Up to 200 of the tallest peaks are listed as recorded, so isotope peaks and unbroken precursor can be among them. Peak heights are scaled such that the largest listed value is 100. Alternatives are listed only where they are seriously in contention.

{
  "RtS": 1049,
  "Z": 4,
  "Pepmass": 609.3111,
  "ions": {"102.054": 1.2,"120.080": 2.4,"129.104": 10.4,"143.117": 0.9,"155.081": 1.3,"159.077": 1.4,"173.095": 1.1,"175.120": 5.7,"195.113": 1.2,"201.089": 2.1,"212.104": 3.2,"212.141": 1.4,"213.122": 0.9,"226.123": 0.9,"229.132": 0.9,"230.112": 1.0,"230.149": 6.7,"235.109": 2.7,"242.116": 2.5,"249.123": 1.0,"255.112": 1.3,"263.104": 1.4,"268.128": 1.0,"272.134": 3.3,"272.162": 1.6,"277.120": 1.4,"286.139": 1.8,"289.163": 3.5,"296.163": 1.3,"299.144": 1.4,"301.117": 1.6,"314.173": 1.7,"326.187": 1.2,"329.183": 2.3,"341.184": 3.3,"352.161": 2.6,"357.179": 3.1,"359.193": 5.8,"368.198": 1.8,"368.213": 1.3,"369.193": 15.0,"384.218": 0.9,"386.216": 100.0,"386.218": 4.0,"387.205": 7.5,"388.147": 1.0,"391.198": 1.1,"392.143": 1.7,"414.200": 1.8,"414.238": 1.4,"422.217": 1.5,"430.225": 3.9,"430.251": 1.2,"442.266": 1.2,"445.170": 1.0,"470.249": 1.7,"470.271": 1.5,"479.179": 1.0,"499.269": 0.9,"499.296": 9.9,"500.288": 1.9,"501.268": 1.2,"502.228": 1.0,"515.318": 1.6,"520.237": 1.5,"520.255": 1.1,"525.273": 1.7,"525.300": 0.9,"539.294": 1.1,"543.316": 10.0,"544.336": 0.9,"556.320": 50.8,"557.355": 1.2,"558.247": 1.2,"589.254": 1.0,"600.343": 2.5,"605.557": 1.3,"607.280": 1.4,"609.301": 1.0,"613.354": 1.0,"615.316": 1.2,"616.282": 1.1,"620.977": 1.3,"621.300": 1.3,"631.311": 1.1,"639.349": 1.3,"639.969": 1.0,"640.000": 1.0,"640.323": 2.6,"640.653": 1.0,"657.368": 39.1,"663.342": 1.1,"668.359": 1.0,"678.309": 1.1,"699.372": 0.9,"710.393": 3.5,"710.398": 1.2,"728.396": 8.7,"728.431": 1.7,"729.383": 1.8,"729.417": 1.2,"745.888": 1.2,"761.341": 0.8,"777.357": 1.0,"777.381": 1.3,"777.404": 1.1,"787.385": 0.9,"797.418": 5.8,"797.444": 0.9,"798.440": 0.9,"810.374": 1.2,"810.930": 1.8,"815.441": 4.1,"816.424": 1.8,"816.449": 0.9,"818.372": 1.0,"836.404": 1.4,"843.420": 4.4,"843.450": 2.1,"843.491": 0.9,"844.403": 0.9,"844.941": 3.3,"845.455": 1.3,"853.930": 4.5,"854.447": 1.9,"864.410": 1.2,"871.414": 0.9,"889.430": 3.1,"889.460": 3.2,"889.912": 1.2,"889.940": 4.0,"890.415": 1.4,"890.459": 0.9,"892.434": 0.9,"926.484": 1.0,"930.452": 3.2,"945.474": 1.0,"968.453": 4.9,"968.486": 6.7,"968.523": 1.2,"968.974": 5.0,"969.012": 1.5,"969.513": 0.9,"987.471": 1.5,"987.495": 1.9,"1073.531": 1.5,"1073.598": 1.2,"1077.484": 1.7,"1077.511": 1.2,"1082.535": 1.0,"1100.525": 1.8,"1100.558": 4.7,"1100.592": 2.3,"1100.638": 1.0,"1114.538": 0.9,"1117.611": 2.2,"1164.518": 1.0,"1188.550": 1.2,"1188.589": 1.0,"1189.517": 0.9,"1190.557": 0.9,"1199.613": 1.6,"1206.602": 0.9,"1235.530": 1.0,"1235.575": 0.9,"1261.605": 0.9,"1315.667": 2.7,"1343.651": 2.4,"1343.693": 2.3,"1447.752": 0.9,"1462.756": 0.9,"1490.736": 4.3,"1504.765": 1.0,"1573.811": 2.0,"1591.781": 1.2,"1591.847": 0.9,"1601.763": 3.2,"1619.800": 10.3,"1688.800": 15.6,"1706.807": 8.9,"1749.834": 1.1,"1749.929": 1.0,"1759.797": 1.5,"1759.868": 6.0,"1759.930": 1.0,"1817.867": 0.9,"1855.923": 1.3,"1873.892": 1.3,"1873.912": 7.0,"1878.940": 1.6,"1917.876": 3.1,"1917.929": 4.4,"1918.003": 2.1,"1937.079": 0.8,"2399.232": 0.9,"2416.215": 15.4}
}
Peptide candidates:
1. TKEALGGADSGLKDFESATGIPNR | 98%
Calculated mass: 2433.2136 Da | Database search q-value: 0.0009 | Residues the ladder does not order: T1-K2
Matched peaks:
y1 +R	175.120
y2 +N	289.163
y3 +P	386.216
y4 +I	499.296
y5 +G	556.320
y8 +SAT	815.441
y11 +DFE	1206.602
y13 +LK	1447.752
y14 +G	1504.765
y15 +S	1591.781
y19+++	631.311
b2 +TK	230.149
b3 +E	359.193
b4 +A	430.225
b5 +L	543.316
b5++	272.162
b6 +G	600.343
b7 +G	657.368
b7++	329.183
b8 +A	728.396
b9 +D	843.420
b9++	422.217
b10 +S	930.452
b11 +G	987.471
b12 +L	1100.558
b14 +KD	1343.693
b15 +F	1490.736
b15++	745.888
b16 +E	1619.800
b17 +S	1706.807
b17++	853.930
b18++ +A	889.430
b19 +T	1878.940
b20++ +G	968.453
b22++ +IP	1073.531
y2-NH3	272.134
y3-NH3	369.193
y5-NH3	539.294
y7-H2O	710.398
y8-H2O	797.418
y9-H2O	926.484
y11-H2O	1188.550
y15-H2O	1573.811
y18-NH3	1817.867
y19-H2O	1873.912
b2-H2O	212.141
b2-NH3	213.122
b3-H2O	341.184
b5-H2O	525.300
b7-H2O	639.349
b7-NH3	640.323
b8-H2O	710.393
b12-H2O	1082.535
b14-H2O++	663.342
b16-H2O	1601.763
b17-H2O	1688.800
b18-H2O	1759.868
b20-H2O	1917.929
a5	515.318
a15	1462.756
internal-SA	159.077
internal-EA	201.089
internal-PN	212.104
internal-ATG	230.112
internal-DF-CO	235.109
internal-FE-CO	249.123
internal-DF	263.104
internal-FE	277.120
internal-EAL-H2O	296.163
internal-GGAD	301.117
internal-EAL	314.173
internal-KDF	391.198
internal-DFE	392.143
internal-GLKD	414.238
internal-KEAL	442.266
internal-DFES	479.179
imm. E	102.054
imm. F	120.080
y8 M+1	816.449

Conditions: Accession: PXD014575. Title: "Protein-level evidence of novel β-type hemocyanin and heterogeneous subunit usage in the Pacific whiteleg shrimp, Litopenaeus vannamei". The sample was sourced from Penaeus vannamei. Hemolymph hemocyanin dodecamer and hexamer fractions were separated by size-exclusion HPLC, reduced with DTT, alkylated with iodoacetic acid, digested with trypsin and cleaned on Strata-X SPE. Nano C18 LC was run on a TripleTOF 5600 in positive data-dependent acquisition mode. The digest was prepared with trypsin. Instrument = TripleTOF 5600.